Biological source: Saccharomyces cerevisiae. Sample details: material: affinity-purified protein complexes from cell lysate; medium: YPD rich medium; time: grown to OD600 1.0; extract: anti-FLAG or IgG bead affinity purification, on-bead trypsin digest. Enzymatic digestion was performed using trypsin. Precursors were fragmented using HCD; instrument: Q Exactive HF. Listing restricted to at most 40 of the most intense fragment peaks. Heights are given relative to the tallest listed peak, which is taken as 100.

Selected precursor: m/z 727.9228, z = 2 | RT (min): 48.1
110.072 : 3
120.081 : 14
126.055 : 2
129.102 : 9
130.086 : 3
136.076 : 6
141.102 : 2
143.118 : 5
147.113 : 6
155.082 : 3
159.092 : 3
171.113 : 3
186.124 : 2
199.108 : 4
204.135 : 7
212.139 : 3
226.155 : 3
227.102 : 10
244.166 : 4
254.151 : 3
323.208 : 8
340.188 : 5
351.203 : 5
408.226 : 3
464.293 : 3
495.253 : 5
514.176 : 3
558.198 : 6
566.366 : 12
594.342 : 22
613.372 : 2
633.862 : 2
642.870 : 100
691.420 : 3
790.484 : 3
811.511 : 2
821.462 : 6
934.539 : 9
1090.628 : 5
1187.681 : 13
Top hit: GIPPGVINIVSGFGK - 99%
Molecular formula: C68H111N17O18; Calculated mass: 1453.8293 Da; Share of listed intensity explained: 70%; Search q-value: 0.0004; Protein: Potassium-activated aldehyde dehydrogenase, mitochondrial (ALD4, P46367); Taxon: Saccharomyces cerevisiae; Stretches of unproven order: G1-I2, G5-V6, I7-V10
Explained peaks: 642.870 is y13²⁺; 594.342 is y12²⁺; 120.081 is imm F; 1187.681 is y12; 934.539 is y9; 129.102 is y1-H2O; 204.135 is y2; 147.113 is y1; 495.253 is y5; 1090.628 is y11; 351.203 is y3; 143.118 is a2; 171.113 is b2; 130.086 is y1-NH3; 254.151 is internal PGV; 155.082 is internal PG; 408.226 is y4; 633.862 is y13-H2O²⁺; 186.124 is y2-H2O